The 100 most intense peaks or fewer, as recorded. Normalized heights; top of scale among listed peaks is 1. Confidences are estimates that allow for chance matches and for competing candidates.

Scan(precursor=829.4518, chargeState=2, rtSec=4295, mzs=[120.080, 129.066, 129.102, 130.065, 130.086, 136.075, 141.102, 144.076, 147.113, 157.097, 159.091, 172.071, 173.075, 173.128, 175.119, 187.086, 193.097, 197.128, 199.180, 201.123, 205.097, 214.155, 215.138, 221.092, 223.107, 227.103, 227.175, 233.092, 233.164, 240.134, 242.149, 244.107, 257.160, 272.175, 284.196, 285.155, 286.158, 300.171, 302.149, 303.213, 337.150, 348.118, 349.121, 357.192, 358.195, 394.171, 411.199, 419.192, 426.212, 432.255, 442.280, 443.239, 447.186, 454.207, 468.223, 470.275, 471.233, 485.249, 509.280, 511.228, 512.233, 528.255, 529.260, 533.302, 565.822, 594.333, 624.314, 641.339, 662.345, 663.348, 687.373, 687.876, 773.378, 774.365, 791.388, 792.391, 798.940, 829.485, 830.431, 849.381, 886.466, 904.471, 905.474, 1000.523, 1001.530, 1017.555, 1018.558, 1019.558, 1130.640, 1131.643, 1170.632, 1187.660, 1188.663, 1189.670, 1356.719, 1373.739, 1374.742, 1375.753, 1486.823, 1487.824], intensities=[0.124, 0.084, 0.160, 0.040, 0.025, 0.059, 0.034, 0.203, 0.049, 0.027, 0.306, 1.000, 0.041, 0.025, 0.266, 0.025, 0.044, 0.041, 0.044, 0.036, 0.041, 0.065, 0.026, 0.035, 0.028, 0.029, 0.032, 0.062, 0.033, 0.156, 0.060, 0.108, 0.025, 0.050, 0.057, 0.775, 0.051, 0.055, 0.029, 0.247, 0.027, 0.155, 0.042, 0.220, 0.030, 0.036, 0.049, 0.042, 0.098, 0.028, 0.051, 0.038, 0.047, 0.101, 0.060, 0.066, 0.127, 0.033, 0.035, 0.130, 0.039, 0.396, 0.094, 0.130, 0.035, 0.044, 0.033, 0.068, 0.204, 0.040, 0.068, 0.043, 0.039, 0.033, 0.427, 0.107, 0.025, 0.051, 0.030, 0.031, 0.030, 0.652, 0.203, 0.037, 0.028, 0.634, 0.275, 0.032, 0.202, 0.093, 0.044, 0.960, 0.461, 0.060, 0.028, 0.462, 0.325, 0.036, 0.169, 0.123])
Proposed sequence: [Carbamyl]-QLWGLLIEETEKR [0.99]
Mods: carbamylation on the N-terminus | Formula: C74H120N20O23 | Explained intensity: 83% | Bond coverage: 12 of 12 | Protein: Spectrin beta chain, non-erythrocytic 1 (SPTBN1, Q01082) | Position in protein: 1572-1584 | Species: Homo sapiens | Observed mass: 1656.889 Da | Order not shown by the fragments: none
Explained peaks:
175.119  y1+
303.213  y2+
432.255  y3+
533.302  y4+
662.345  y5+
791.388  y6+
904.471  y7+
1017.555  y8+
509.280  y8++
1130.640  y9+
565.822  y9++
1187.660  y10+
594.333  y10++
1373.739  y11+
687.373  y11++
1486.823  y12+
172.071  b1+
285.155  b2+
471.233  b3+
528.255  b4+
641.339  b5+
773.378  y6-H2O+
774.365  y6-NH3+
886.466  y7-H2O+
1000.523  y8-NH3+
1170.632  y10-NH3+
1356.719  y11-NH3+
454.207  b3-NH3+
511.228  b4-NH3+
624.314  b5-NH3+
144.076  a1+
257.160  a2+
443.239  a3+
199.180  int LL-CO
227.175  int LL
244.107  int WG
272.175  int LW-CO
284.196  int GLL
300.171  int LW
357.192  int LWG
470.275  int LWGL
159.091  W immonium
173.075  b1+ isotope
286.158  b2+ isotope
358.195  int LWG isotope
512.233  b4-NH3+ isotope
529.260  b4+ isotope
663.348  y5+ isotope
687.876  y11++ isotope
792.391  y6+ isotope
905.474  y7+ isotope
1001.530  y8-NH3+ isotope
1018.558  y8+ isotope
1019.558  y8+ 2nd isotope
1131.643  y9+ isotope
1188.663  y10+ isotope
1189.670  y10+ 2nd isotope
1374.742  y11+ isotope
1375.753  y11+ 2nd isotope
1487.824  y12+ isotope

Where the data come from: The sample was obtained from Homo sapiens. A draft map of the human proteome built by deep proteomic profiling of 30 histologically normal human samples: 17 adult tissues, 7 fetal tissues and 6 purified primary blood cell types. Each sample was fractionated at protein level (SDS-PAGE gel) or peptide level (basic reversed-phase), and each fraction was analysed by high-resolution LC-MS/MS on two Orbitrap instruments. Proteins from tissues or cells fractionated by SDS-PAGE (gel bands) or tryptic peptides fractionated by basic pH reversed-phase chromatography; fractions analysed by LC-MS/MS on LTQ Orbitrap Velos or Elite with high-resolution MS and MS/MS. Sample conditions: clinical group: histologically normal; time: fetal; material: testis; extract: basic reversed-phase peptide fractionation; method: basic reversed-phase fractionation, LTQ Orbitrap Elite; fraction: 21. enzyme=trypsin. Which fragmentation method? HCD.